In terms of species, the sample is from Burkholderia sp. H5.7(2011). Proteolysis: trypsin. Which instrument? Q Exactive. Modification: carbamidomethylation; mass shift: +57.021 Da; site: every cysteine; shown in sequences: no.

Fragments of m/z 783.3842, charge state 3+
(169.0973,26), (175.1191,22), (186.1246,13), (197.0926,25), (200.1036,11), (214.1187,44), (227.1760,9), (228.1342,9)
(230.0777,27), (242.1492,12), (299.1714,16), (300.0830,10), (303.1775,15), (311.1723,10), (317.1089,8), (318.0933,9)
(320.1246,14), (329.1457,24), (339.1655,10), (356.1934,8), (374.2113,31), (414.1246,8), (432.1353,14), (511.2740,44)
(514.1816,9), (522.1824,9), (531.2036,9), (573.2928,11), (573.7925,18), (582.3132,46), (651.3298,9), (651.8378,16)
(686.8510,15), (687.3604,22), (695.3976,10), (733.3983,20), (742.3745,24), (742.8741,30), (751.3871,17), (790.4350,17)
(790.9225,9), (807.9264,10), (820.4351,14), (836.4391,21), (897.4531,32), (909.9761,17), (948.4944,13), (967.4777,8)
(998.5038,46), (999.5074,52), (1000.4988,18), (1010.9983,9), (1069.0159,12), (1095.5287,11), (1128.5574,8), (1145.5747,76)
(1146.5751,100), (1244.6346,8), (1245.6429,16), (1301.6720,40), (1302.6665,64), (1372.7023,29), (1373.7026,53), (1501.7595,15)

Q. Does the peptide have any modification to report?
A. No, nothing to report.

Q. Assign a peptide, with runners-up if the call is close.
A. VNDSDFGLQAGVFTDSLAHAQR
Probability: 0.99

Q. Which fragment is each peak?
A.
- 175.1191: y1
- 186.1246: a2
- 197.0926: b2-17
- 200.1036: int. QA
- 214.1187: b2
- 228.1342: int. AGV
- 230.0777: int. ND
- 242.1492: int. LQ
- 299.1714: int. GLQ
- 300.0830: int. DSD-18
- 303.1775: y2
- 317.1089: int. NDS
- 318.0933: int. DSD
- 320.1246: int. DFG
- 329.1457: b3
- 356.1934: int. QAGV
- 374.2113: y3
- 432.1353: int. NDSD
- 511.2740: y4
- 514.1816: b5-17
- 531.2036: b5
- 573.2928: y10(2+)
- 582.3132: y5
- 651.3298: y12(2+)
- 686.8510: y13(2+)
- 695.3976: y6
- 742.3745: y14-17(2+)
- 742.8741: y14-17(2+) iso1
- 897.4531: y8
- 998.5038: y9
- 999.5074: y9 iso1
- 1128.5574: y10-17
- 1145.5747: y10
- 1146.5751: y10 iso1
- 1244.6346: y11
- 1301.6720: y12
- 1302.6665: y12 iso1
- 1372.7023: y13

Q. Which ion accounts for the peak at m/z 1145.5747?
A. m/z 1145.5747 corresponds to y10, i.e. the last 10 residues (FTDSLAHAQR), charge 1+.